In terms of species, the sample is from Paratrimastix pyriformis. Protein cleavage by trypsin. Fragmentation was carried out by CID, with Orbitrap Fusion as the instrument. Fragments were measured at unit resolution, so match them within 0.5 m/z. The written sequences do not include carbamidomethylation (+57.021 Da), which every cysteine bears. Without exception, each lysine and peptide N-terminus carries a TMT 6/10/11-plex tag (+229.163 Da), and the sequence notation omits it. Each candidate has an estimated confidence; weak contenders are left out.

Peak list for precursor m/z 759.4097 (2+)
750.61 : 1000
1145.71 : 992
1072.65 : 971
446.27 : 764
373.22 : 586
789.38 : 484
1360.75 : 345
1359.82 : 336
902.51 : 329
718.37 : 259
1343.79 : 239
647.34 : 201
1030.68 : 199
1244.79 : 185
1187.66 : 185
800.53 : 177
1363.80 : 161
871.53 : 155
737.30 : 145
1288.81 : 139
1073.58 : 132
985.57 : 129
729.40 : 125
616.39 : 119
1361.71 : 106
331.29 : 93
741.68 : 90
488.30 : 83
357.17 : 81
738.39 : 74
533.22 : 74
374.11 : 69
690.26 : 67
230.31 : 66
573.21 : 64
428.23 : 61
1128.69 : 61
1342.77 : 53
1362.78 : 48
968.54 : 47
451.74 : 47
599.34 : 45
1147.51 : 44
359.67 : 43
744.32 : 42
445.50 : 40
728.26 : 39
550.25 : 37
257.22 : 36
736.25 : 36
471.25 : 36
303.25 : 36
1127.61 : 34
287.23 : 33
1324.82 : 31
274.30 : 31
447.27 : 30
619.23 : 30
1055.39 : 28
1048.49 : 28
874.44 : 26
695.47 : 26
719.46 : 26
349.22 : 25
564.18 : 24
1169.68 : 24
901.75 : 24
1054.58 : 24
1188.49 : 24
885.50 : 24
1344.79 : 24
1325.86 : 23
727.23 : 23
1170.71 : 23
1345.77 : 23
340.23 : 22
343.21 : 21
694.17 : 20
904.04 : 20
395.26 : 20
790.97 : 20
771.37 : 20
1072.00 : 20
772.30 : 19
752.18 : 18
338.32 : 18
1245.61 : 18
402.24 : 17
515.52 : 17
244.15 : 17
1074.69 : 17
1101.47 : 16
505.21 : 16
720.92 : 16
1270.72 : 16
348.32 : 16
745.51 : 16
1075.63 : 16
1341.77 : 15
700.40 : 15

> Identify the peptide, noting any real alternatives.
#1 TDSNAALQDVVR (0.99)

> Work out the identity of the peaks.
y2 274.30
y3 373.22
y4 488.30
y5 616.39
y6 729.40
y7 800.53
y8 871.53
y9 985.57
y10 1072.65
y11 1187.66
b1 331.29
b2 446.27
b3 533.22
b4 647.34
b5 718.37
b6 789.38
b7 902.51
b8 1030.68
b9 1145.71
b10 1244.79
b11 1343.79
y2-NH3 257.22
y4-NH3 471.25
y5-NH3 599.34
y9-NH3 968.54
y10-H2O 1054.58
y11-H2O 1169.68
b2-H2O 428.23
b5-H2O 700.40
b6-H2O 771.37
b7-NH3 885.50
b9-H2O 1127.61
a1 303.25
p-H2O²⁺ 750.61
y3 13C 374.11
b2 13C 447.27
b5 13C 719.46
y10 13C 1073.58
y11 13C 1188.49
b10 13C 1245.61
b11 13C 1344.79

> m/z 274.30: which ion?
The peak at m/z 274.30 is the ion y2, which here means the last 2 residues (VR), charge 1+.

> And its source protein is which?
Peptidyl-Asp metallopeptidase (PAPYR_9200, A0ABQ8U8Y9), residues 123 to 134.